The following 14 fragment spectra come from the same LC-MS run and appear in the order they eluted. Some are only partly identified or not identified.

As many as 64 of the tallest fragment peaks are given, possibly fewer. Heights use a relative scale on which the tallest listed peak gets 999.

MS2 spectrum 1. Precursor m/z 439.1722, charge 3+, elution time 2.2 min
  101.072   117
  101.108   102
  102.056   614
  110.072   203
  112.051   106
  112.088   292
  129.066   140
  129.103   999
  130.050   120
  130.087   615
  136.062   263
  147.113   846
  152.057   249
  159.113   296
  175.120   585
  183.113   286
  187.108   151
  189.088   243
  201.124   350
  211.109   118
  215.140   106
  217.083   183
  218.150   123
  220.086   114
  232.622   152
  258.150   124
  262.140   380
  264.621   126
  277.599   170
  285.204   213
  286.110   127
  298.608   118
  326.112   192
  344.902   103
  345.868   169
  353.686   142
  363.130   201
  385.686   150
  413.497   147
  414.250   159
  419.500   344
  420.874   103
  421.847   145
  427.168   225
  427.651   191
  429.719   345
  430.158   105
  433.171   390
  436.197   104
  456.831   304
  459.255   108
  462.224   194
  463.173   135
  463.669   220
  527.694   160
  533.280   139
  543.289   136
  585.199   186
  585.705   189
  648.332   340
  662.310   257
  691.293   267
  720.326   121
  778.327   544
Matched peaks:
y1 +K	147.113
y2 +D	262.140
y4 +AE	462.224
b2 +RK	285.204
b3 +E	414.250
b4 +E	543.289
b5 2+ +E[Cation:Fe]	363.130
b6 2+ +E	427.651
b7 2+ +A	463.173
b8 2+ +E	527.694
b9 2+ +D	585.199
y1-H2O	129.103
y1-NH3	130.087
parent-H2O 3+	433.171
Imm-K	101.108
Imm-E	102.056
Imm-R-NH3	112.088
b9 2+ isotope	585.705
Matches:
* RKEEEEAEDK, carrying an iron(III) ion in place of three protons (+52.911 Da) at an undetermined site	90%

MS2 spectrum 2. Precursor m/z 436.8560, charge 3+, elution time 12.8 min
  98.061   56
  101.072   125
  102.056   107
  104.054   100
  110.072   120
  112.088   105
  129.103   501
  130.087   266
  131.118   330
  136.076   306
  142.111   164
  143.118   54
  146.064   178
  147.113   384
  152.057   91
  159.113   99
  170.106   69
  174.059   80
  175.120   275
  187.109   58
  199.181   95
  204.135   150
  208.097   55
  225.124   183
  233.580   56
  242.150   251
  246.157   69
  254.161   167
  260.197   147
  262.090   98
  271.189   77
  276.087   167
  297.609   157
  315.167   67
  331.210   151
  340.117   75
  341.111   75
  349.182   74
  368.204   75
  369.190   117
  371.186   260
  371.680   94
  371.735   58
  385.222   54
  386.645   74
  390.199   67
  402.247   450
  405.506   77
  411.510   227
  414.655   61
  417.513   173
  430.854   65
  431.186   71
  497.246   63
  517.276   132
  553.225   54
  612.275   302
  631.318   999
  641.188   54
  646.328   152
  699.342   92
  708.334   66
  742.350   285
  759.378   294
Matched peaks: no ion series assigned
Matches: unassigned

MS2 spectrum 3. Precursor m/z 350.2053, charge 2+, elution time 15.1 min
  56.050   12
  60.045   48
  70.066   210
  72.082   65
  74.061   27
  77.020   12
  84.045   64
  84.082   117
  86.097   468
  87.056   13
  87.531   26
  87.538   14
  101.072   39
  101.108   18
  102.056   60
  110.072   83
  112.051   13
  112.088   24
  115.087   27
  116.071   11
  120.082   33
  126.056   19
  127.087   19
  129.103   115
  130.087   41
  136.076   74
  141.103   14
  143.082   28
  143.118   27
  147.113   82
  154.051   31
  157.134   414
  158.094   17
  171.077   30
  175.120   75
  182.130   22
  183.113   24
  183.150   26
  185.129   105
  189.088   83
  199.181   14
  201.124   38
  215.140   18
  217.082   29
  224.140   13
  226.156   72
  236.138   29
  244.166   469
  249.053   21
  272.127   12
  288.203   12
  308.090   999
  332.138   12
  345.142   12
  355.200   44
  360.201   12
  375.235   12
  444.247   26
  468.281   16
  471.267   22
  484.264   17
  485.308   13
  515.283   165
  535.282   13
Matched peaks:
y1 +K	147.113
y2 +P	244.166
y4 +AE	444.247
y5 +A	515.283
b2 +AL	185.129
y1-H2O	129.103
y1-NH3	130.087
y2-H2O	226.156
y3-H2O	355.200
a2	157.134
AA-CO internal	115.087
AA internal	143.082
AAE internal	272.127
Imm-P	70.066
Imm-E-H2O	84.045
Imm-K-NH3	84.082
Imm-L/I	86.097
Imm-K	101.108
Imm-E	102.056
Matches:
* ALAAEPK	90%

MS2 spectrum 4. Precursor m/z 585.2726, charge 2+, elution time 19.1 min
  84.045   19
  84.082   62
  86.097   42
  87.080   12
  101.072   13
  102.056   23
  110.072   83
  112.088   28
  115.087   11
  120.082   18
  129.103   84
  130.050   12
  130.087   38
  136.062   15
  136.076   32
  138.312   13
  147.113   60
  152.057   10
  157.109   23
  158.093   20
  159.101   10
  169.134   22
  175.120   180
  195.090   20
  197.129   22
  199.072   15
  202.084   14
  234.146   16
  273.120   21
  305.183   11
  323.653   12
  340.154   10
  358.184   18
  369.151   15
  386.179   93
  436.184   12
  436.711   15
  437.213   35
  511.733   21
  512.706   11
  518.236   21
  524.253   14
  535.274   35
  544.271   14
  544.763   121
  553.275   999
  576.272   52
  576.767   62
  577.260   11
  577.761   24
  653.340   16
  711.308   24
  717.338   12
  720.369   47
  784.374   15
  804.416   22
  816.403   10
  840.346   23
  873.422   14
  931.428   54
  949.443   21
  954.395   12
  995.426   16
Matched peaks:
y1 +R	175.120
y4 +AYD	524.253
y6 +LM[Oxidation]	784.374
b4	386.179
b6 2+ +LM[Oxidation]	323.653
b7 +A	717.338
b9 +YD	995.426
y1-H2O	157.109
y1-NH3	158.093
y2-NH3	273.120
y3-NH3	436.184
y6-CH4SO	720.369
y9-CH4SO	949.443
b4-NH3	369.151
b7-CH4SO	653.340
b8-CH4SO	816.403
b9-CH4SO	931.428
a4	358.184
parent-CH4SO 2+	553.275
parent-H2O 2+	576.272
parent-NH3 2+	576.767
Imm-L/I	86.097
Imm-R-NH3	112.088
Imm-Y	136.076
Matches:
* RGGDLM[Oxidation]AYDR	60%

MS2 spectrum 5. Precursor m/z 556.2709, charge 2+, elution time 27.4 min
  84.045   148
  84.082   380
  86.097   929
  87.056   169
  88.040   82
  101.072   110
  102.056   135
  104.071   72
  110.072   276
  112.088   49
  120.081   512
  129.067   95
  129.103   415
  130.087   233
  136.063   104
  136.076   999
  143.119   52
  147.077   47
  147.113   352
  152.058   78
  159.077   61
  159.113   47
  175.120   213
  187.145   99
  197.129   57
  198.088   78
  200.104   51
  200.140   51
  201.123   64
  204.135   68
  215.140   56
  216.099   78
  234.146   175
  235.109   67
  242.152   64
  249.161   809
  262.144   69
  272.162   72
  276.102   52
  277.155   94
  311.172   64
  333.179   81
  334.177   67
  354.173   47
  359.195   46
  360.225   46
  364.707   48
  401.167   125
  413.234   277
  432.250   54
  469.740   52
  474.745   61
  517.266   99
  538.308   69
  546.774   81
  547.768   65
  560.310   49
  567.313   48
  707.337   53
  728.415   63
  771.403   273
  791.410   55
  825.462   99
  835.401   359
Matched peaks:
y1 +K	147.113
y2 +D	262.144
y3 +A	333.179
y4 +V	432.250
y5 +Q	560.310
y6 +M[Oxidation]	707.337
y6 2+	354.173
y8 +GA	835.401
y9 2+ +L	474.745
b2 +YL	277.155
b3 +G	334.177
y1-H2O	129.103
y1-NH3	130.087
y8-CH4SO	771.403
a2	249.161
parent-NH3 2+	547.768
GA internal	129.067
LGA internal	242.152
M[Oxidation]Q internal	276.102
Imm-Q-NH3	84.045
Imm-K-NH3	84.082
Imm-L/I	86.097
Imm-D	88.040
Imm-Q	101.072
Imm-Y	136.076
Matches:
* YLGAM[Oxidation]QVADK	90%

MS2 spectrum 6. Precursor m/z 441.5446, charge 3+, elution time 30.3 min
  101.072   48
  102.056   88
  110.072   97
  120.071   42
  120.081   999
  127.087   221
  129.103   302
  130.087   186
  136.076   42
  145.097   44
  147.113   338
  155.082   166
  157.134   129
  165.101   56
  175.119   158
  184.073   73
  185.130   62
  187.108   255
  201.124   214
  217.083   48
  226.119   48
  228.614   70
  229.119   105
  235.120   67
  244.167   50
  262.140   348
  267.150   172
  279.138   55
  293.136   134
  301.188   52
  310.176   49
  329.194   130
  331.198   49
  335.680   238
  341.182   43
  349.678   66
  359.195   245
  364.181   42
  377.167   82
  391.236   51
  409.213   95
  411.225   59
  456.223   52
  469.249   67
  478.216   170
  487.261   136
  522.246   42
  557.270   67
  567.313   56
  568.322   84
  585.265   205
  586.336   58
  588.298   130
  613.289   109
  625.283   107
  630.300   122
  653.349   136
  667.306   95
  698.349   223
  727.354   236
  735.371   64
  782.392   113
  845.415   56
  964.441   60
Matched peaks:
y1 +K	147.113
y2 +D	262.140
y3 +D	377.167
y4 +T	478.216
y5 +F	625.283
y10 2+	613.289
b4	456.223
b4 2+	228.614
b5 +E	585.265
b5 2+	293.136
b6 +L	698.349
b6 2+	349.678
b7 +F	845.415
y1-H2O	129.103
y1-NH3	130.087
b9-H2O 2+	522.246
a5	557.270
Imm-E	102.056
Imm-F	120.081
Matches:
* PSRDELFTDDK	99%

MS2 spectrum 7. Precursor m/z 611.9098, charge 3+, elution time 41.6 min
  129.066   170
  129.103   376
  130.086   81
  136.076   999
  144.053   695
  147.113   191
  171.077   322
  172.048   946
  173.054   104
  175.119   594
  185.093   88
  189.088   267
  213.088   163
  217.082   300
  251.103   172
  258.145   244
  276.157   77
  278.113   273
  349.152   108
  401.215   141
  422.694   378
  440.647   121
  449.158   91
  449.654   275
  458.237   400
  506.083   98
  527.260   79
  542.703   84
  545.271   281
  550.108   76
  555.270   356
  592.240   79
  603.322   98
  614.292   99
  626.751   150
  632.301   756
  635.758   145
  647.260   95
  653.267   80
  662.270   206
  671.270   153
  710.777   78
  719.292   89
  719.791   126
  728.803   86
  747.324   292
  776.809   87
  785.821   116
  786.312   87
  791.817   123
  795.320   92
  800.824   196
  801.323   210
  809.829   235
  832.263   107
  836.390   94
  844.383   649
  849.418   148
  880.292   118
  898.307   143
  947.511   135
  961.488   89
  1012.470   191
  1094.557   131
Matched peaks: no ion series assigned
Matches: unidentified

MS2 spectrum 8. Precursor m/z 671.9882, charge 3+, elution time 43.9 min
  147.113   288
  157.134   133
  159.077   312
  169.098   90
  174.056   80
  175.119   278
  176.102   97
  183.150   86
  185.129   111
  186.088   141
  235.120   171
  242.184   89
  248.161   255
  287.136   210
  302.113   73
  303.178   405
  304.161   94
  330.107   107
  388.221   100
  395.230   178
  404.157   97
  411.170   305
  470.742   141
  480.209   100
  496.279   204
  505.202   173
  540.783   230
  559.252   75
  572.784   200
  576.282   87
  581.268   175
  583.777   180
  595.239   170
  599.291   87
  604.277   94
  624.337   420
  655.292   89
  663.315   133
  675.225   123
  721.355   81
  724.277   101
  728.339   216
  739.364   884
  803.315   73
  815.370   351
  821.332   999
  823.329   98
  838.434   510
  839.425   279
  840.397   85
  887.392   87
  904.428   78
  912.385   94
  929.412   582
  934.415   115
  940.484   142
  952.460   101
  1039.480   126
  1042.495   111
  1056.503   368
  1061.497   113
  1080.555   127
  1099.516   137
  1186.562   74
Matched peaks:
y1 +K	147.113
y3 +W[Dioxidation]D	480.209
y4 +D	595.239
y5 +E	724.277
y6 +P	821.332
y6 2+	411.170
y7 +L	934.415
y13 3+	559.252
b2 +IK	242.184
b9	1080.555
b9 2+	540.783
y6-H2O	803.315
PEDW[Dioxidation]D internal	675.225
Matches:
* IKPHLM[Oxidation]SQELPEDW[Dioxidation]DK	40%

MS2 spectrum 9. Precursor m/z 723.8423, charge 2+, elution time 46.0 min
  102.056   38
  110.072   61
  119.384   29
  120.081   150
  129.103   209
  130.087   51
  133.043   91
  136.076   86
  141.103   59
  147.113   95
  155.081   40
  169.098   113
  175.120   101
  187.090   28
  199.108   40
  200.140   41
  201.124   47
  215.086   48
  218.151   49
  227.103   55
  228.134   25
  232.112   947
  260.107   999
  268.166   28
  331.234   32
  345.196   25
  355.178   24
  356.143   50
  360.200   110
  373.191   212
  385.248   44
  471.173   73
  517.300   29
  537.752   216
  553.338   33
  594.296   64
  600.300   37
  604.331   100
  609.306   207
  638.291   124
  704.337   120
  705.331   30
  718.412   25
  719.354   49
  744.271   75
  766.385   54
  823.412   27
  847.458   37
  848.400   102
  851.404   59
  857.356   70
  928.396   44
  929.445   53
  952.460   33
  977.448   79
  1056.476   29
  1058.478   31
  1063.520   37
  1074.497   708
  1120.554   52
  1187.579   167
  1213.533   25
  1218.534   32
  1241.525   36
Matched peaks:
y1 +K	147.113
y2 +A	218.151
y3 +L	331.234
y5 +GE	517.300
y6 +S	604.331
y7 +D	719.354
y8 +E	848.400
y9 +E	977.448
y10 +P	1074.497
y10 2+	537.752
y11 +L	1187.579
y11 2+	594.296
b2 +C[Carbamidomethyl]V	260.107
b3 +L	373.191
y1-H2O	129.103
y1-NH3	130.087
y2-H2O	200.140
y2-NH3	201.124
b3-H2O	355.178
a1	133.043
a2	232.112
a3	345.196
PE-CO internal	199.108
PE internal	227.103
PEE internal	356.143
PEED internal	471.173
Imm-E	102.056
Matches:
* C[Carbamidomethyl]VLPEEDSGELAK	99%

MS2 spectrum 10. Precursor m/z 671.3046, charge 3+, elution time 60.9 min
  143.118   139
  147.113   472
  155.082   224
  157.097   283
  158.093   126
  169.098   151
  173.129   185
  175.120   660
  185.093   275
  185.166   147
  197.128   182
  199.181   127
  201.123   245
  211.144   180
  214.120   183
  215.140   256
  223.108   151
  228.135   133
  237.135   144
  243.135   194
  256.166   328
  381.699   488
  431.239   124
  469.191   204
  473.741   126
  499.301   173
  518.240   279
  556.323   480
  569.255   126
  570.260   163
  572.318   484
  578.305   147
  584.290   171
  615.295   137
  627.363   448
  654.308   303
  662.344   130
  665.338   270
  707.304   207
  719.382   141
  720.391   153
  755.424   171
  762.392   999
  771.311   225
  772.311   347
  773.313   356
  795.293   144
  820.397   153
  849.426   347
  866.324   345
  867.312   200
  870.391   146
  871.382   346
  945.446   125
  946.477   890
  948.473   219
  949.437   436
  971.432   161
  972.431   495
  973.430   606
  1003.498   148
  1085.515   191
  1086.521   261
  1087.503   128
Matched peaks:
y1 +R	175.120
y3 +QQ	431.239
y4 +F	578.305
y5 +S	665.338
y6 +P	762.392
y6 2+	381.699
y7 +S	849.426
y8 +P	946.477
y8 2+	473.741
b2 +VN	214.120
b7	795.293
b8 +A	866.324
y1-NH3	158.093
Matches:
* VNQSALEAVTPSPSFQQR + an iron(III) ion in place of three protons (+52.911 Da) (site open)	90%

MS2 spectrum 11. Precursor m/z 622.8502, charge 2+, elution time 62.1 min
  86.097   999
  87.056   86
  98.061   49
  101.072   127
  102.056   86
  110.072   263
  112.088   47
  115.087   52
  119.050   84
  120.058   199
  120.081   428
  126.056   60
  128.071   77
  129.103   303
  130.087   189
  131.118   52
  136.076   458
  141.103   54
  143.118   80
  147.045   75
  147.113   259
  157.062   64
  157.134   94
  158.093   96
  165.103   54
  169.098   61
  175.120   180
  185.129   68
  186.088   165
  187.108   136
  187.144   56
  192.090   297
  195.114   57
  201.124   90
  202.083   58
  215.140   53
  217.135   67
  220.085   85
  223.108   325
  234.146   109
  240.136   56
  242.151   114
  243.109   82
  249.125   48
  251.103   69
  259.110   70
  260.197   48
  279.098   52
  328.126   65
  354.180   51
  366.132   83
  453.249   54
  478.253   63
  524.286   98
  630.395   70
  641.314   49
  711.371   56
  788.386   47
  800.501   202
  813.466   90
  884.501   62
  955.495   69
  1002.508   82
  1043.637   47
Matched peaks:
y1 +R	175.120
y6	630.395
y8 +GL	800.501
b2 +[Carbamidomethyl]-GS	202.083
y1-NH3	158.093
b4-H2O	328.126
a1	87.056
AAV internal	242.151
Imm-L/I	86.097
Imm-R-NH3	112.088
Matches:
* [Carbamidomethyl]-GSSGVGLTAAVLR	35%

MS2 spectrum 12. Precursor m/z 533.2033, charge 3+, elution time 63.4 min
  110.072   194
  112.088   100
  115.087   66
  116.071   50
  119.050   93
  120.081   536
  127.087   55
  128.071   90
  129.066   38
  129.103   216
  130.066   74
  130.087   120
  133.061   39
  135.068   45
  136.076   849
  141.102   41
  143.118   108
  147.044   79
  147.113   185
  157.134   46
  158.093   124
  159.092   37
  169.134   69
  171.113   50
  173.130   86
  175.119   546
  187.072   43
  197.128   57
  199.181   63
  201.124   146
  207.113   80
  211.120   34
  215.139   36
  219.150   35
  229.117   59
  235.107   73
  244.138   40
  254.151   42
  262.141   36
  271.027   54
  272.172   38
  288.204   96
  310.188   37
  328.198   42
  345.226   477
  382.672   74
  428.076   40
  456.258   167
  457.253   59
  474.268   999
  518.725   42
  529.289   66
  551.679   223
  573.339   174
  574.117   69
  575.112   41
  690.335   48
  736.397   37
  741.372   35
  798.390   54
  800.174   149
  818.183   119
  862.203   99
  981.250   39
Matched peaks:
y1 +R	175.119
y2 +L	288.204
y3 +G	345.226
y4 +E	474.268
y5 +V	573.339
y6 +Y	736.397
b7	862.203
y1-NH3	158.093
y3-NH3	328.198
y4-H2O	456.258
GL-CO internal	143.118
GL internal	171.113
EG internal	187.072
VE-CO internal	201.124
VE internal	229.117
Imm-R-NH3	112.088
Imm-Y	136.076
Matches:
* DQGTYEDYVEGLR and an iron(III) ion in place of three protons (+52.911 Da), position not fixed by the fragments	90%

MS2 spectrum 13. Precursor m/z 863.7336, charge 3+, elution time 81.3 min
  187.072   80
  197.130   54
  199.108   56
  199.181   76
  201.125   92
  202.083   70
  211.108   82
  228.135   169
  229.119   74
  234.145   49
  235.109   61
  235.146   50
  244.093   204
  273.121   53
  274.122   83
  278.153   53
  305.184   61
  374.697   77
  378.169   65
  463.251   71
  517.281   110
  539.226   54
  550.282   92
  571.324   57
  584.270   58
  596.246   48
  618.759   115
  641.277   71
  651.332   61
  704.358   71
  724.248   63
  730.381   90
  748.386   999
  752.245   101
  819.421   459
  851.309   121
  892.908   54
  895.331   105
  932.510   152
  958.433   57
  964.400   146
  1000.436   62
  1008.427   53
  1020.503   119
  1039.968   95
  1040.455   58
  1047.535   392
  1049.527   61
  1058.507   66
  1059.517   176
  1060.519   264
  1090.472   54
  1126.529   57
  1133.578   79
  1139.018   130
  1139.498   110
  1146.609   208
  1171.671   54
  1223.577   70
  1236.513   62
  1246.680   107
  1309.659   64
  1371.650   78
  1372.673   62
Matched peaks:
y3 +SAK	305.184
y5 +GT	463.251
y6 +S	550.282
y7 +T	651.332
y8 +P	748.386
y8 2+	374.697
y9 +A	819.421
y10 +L	932.510
y11 +D	1047.535
y12 +V	1146.609
y13 +Y	1309.659
b2 +VQ	228.135
b8	895.331
b9 +I	1008.427
y2-NH3	201.125
y8-H2O	730.381
b2-NH3	211.108
PT internal	199.108
SN internal	202.083
DL internal	229.119
AY internal	235.109
SNA internal	273.121
YVD internal	378.169
Matches:
* VQETGDIVISNAYVDLAPTSGTSAK + an iron(III) ion in place of three protons (+52.911 Da) (site open)	90%

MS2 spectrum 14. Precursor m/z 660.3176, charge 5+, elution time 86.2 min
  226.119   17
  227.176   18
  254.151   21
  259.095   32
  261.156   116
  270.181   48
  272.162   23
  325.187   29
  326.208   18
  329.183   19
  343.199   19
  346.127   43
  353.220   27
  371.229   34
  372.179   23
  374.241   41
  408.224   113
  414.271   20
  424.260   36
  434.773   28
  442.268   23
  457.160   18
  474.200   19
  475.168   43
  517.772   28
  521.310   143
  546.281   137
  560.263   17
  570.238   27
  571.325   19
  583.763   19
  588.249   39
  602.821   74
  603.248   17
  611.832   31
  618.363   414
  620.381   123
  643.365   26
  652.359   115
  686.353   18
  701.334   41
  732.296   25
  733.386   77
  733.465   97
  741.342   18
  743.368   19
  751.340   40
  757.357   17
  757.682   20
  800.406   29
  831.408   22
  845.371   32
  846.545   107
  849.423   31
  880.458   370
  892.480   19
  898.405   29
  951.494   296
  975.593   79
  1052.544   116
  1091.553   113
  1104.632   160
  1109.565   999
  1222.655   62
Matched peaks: no ion series assigned
Matches: unknown

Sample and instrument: Sample: Homo sapiens. Experimental condition: time: 1 h; method: label-free. The protein sample was treated with trypsin for digestion. These are HCD spectra.